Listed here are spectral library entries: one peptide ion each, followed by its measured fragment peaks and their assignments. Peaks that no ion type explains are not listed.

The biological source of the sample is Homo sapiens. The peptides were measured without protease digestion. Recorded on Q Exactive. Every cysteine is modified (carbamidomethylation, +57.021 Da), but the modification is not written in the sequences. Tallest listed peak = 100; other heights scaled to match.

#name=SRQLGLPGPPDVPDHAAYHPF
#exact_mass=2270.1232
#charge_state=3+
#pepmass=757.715
    Peak m/z      rel_int          Ion
======================================
    110.0718           10       imm(H)
    155.0813            3  PG internal
    263.1388           53           y2
    310.1395            5 PPD internal
    400.1980            3           y3
    409.2087            2 PPDV internal
    443.2034            2 HAAY internal
    464.2144           11 PGPPD internal
    485.2825            2           b4
    492.2195            3 PDHAA internal
    542.3055            4           b5
    627.3907            9           a6
    634.2977            3           y5
    655.2841            4 PDHAAY internal
    655.3864           42           b6
    705.3364            4           y6
    751.7123            2 precursor-H2O^3
    808.8794            6        y15^2
    809.4712           34           b8
    842.3954           10           y7
    906.5114            4           b9
    957.4209            3           y8
   1054.4729           43           y9
   1118.5959           39          b11
   1153.5433           20          y10
   1189.6715            2          a12
   1217.6694           18          b12
   1268.5720            2          y11
   1365.6194            9          y12
   1429.7433            4          b14
   1462.6771           14          y13
   1538.8081            3          a15
   1566.8036            4          b15
   1609.8555            2          a16
   1637.8374           11          b16
   1680.8782            2          a17
   1690.8586            2      b17-H2O
   1708.8787           23          b17
   1843.9403            9          a18
   1871.9420           23          b18
   1980.9996           20          a19
   2008.9996           32          b19
   2271.1274          100    precursor
Confidence in the match: very high

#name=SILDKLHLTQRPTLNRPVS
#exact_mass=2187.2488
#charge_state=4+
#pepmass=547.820
    Peak m/z      rel_int          Ion
======================================
    110.0715            3       imm(H)
    173.1283           40           a2
    201.1228            6           b2
    244.1286            2  DK internal
    251.1505            1  LH internal
    357.2116            1 LDK internal
    470.2960            3 ILDK internal
    625.6879            2        y16^3
    663.3855            2        y17^3
    883.4997            3           y8
   1268.7036           13          y11
   1381.7908           20          y12
   1501.8156            2      y13-NH3
   1518.8463           45          y13
   1631.9287           20          y14
   1760.0159           20          y15
   1857.0341            2      y16-H2O
   1875.0411           22          y16
   1970.1211           11      y17-H2O
   1988.1409          100          y17
   2101.2271            4          y18
Confidence in the match: very high

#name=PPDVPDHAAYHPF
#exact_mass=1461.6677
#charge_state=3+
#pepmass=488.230
    Peak m/z      rel_int          Ion
======================================
    110.0720          100       imm(H)
    120.0816            6       imm(F)
    136.0761            5       imm(Y)
    185.0923            5 PD-CO internal
    209.1034            9  HA internal
    213.0867           34  PD internal
    263.1390           87           y2
    312.1537           12 PDV internal
    372.1675           10 AYH internal
    409.2086            8           b4
    415.1989           11         b8^2
    421.7017            6         y7^2
    443.2008            4 HAAY internal
    455.8788            5        y12^3
    524.2367            5 PDVPD internal
    577.2734           10        y10^2
    621.2910           24           b6
    634.3017            7           y5
    655.2812            9 PDHAAY internal
    683.3163           10        y12^2
    758.3463           22           b7
    900.4167           26           b9
   1054.4750           23           y9
   1063.4854           15          b10
Confidence in the match: very high